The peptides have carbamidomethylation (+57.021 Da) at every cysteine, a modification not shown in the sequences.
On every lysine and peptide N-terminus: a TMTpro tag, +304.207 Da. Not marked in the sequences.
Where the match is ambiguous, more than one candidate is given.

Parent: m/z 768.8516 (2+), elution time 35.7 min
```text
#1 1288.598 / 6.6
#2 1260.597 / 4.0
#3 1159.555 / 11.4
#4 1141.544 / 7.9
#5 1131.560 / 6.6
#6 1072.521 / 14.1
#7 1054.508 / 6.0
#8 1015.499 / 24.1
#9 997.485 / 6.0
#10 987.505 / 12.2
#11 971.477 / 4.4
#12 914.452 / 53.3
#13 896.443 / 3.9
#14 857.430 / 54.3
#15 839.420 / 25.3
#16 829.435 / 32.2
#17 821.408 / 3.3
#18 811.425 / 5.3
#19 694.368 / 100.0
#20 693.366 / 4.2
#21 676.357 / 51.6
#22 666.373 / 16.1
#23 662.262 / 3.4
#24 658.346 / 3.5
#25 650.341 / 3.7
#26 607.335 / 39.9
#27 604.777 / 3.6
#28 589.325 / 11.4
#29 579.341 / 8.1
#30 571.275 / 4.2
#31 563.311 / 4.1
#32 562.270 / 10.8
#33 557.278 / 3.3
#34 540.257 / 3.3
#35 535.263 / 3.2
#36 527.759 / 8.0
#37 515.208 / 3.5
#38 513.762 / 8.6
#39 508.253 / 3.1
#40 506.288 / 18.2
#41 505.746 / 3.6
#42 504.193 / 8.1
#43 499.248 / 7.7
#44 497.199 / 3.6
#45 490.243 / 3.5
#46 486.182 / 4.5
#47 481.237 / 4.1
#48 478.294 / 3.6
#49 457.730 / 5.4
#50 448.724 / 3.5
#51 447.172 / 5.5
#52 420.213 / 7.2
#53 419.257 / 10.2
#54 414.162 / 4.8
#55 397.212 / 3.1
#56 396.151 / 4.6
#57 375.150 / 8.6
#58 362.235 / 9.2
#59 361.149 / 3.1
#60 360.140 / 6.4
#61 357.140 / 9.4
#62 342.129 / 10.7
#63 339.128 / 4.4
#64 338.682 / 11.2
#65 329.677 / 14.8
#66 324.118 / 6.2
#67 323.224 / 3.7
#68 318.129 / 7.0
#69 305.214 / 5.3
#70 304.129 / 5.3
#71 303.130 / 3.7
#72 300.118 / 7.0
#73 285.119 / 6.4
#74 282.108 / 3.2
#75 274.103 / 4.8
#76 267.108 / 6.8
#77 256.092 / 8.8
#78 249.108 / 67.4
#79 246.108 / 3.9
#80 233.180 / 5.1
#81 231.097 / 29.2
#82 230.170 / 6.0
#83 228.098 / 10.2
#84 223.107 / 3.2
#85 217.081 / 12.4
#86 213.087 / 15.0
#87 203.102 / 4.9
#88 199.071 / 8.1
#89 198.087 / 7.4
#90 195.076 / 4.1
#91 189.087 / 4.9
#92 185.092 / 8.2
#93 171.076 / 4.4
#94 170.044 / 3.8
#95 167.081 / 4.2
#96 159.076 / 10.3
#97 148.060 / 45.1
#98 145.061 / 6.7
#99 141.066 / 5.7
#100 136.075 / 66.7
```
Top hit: GGSTSYGTGSETE
Assignment confidence: 0.99
Formula: C56[13C]7H98N14[15N]2O28
Precursor error: -1.7 ppm
Source protein: Fibrinogen alpha chain (FGA, P02671)
Protein's organism: Homo sapiens
Neutral mass: 1535.689 Da
Specificity: one end was not made by the enzyme
Peak identities:
mz,ion
136.075,Y immonium
141.066,int GT-H2O
145.061,int GS
148.060,y1
159.076,int GT
171.076,int ST-H2O
189.087,int ST
199.071,int SE-H2O
217.081,int SE
228.098,int GST-H2O
231.097,y2-H2O
246.108,int GST
249.108,y2
256.092,int GSE-H2O
274.103,int GSE
300.118,int SET-H2O
303.130,int GTGS
305.214,intact tag
318.129,int SET
360.140,y3-H2O
362.235,b1
375.150,int TGSE
419.257,b2
447.172,y4-H2O
478.294,a3
504.193,y5-H2O
506.288,b3
579.341,a4
589.325,b4-H2O
607.335,b4
662.262,y7-H2O
666.373,a5
676.357,b5-H2O
694.368,b5
829.435,a6
839.420,b6-H2O
857.430,b6
896.443,b7-H2O
914.452,b7
987.505,a8
997.485,b8-H2O
1015.499,b8
1054.508,b9-H2O
1072.521,b9
1131.560,a10
1141.544,b10-H2O
1159.555,b10
1260.597,a11
1288.598,b11

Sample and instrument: Sample organism: Homo sapiens. Enzyme: trypsin. Spectra from Orbitrap Exploris 480, fragmentation method HCD.